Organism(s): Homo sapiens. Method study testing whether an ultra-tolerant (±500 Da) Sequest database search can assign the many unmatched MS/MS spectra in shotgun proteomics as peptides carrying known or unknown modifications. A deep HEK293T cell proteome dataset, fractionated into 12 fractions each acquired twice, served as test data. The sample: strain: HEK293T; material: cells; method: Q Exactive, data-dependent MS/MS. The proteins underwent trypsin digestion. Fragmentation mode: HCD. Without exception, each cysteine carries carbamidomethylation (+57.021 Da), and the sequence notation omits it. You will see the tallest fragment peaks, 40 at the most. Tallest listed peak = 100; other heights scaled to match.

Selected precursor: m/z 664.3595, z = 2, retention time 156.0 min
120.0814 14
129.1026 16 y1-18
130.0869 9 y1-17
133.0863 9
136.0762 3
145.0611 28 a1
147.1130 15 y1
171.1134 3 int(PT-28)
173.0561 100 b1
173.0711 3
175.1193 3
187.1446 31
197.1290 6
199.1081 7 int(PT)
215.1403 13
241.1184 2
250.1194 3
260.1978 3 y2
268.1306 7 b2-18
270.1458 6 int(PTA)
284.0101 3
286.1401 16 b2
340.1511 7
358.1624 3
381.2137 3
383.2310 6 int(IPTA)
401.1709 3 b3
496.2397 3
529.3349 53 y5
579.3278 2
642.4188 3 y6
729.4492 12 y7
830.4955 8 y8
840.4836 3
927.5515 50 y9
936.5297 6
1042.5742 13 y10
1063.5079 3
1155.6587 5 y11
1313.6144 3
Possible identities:
  [Carbamyl]-EIDPTSIPTAIK (confidence 99%)
Modified residues: carbamylation on the N-terminus
Error: +1.0 ppm
Cleavages seen: 9 of 11
Source protein: Serine/Arginine-related protein 53 (RSRC1, Q96IZ7)
Residues: 282-293
Organism: Homo sapiens
Stretches of unproven order: P8-A10